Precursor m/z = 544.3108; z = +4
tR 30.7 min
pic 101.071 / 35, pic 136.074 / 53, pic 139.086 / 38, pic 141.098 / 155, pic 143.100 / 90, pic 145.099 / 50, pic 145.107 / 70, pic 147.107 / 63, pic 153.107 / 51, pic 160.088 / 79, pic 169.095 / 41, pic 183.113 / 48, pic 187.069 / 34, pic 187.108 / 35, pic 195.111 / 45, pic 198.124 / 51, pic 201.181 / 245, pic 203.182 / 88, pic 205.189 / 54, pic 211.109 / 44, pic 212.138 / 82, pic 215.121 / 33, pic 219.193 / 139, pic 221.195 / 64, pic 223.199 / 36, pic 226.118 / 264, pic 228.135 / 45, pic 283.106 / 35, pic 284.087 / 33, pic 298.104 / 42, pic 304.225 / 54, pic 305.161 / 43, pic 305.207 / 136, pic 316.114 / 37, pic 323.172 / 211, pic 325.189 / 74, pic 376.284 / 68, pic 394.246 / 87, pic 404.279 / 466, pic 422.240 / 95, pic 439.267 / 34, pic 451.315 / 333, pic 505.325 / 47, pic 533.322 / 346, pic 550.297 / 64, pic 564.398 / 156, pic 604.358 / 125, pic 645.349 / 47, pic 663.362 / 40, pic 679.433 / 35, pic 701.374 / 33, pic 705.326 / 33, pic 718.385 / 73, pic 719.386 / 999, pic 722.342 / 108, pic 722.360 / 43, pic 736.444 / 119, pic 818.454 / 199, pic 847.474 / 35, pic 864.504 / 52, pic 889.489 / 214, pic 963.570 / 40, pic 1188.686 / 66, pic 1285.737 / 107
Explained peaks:
y1 +K[+304.2054] 451.32
y2 +L 564.40
y3 +D 679.43
y4 +G 736.44
y5 +Q 864.50
y6 +V 963.57
y8 +PQ 1188.69
y9 +P 1285.74
b1 +[+304.2054]-V 404.28
b2 +E 533.32
b3 +A 604.36
b4 +D 719.39
b5 +V 818.45
b6 +A 889.49
y5-NH3 847.47
b4-H2O 701.37
a1 376.28
a2 505.33
internal AP 169.10
internal AD 187.07
internal PP 195.11
internal PQ-CO 198.12
internal PQ 226.12
internal QV 228.14
internal EAD-H2O 298.10
internal EAD 316.11
internal PPQ 323.17
internal PPQV 422.24
internal PPQVQ 550.30
Q immonium 101.07
ID: [+304.2054]-VEADVAPPQVQGDLK[+304.2054]
Conf.: confident
Share of listed intensity explained: 65%
Backbone bonds with an ion: 13 of 14
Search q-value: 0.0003
Protein's organism: Mus musculus
Precursor neutral mass: 2173.214 Da
Order not shown by the fragments: P8-Q9

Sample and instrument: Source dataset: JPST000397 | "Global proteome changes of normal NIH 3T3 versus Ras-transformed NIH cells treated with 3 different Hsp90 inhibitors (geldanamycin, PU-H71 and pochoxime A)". In terms of species, the sample is from Mus musculus. An isogenic pair of normal and Ras-transformed NIH-3T3 mouse fibroblasts was used to test how three chemically different Hsp90 inhibitors (geldanamycin, PU-H71, pochoxime A) change the proteome, and whether transformed cells are more sensitive. Cells were treated at IC25 doses or with DMSO for 24 h, and the eight conditions were multiplexed with iTRAQ 8-plex in three biological experiments, each fractionated before LC-MS/MS. The proteins had been digested by trypsin. The measurements were made on TripleTOF 5600.